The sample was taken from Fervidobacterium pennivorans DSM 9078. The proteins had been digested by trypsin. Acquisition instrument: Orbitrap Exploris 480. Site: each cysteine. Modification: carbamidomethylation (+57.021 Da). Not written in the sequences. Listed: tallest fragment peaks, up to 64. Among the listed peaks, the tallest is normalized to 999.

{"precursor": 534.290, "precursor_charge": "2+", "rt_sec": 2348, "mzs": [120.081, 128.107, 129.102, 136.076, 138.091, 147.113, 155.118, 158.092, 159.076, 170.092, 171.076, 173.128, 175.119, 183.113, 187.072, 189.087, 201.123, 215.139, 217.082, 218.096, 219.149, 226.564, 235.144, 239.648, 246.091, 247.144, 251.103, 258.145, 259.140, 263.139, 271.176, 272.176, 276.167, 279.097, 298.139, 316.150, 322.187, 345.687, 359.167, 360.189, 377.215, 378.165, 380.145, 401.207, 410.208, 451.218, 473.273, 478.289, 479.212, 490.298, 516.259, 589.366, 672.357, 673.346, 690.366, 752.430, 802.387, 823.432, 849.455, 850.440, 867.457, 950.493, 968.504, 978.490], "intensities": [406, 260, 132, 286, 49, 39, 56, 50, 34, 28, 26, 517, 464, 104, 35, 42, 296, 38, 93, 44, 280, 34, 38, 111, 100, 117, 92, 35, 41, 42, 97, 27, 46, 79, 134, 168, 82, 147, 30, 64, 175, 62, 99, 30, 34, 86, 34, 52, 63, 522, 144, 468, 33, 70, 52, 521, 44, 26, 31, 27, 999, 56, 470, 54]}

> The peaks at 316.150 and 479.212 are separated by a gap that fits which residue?
A gap of 163.062 fits tyrosine (Y), residue mass 163.063.

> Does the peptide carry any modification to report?
No, there is none to report.

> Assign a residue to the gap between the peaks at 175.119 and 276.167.
The distance between the peaks is 101.048, which fits the residue mass of threonine (T), 101.048.

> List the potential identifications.
- VTDYVITTR [99%]

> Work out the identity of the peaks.
175.119 (y(1)); 276.167 (y(2)); 377.215 (y(3)); 490.298 (y(4)); 589.366 (y(5)); 752.430 (y(6)); 867.457 (y(7)); 968.504 (y(8)); 201.123 (b(2)); 316.150 (b(3)); 479.212 (b(4)); 158.092 (y(1)-NH3); 259.140 (y(2)-NH3); 360.189 (y(3)-NH3); 473.273 (y(4)-NH3); 950.493 (y(8)-H2O); 183.113 (b(2)-H2O); 298.139 (b(3)-H2O); 173.128 (a(2)); 451.218 (a(4)); 189.087 (int TD-CO); 215.139 (int IT); 217.082 (int TD); 235.144 (int YV-CO); 251.103 (int DY-CO); 263.139 (int YV); 279.097 (int DY); 378.165 (int DYV); 380.145 (int TDY); 136.076 (Y immonium)

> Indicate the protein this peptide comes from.
Hydrogenase, Fe-only (Ferpe_0292, H9UA90), residues 375 to 383; it is shared, with other genes numbering 1.

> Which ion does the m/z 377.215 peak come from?
m/z 377.215 is y(3): the last 3 residues (TTR), charge 1+.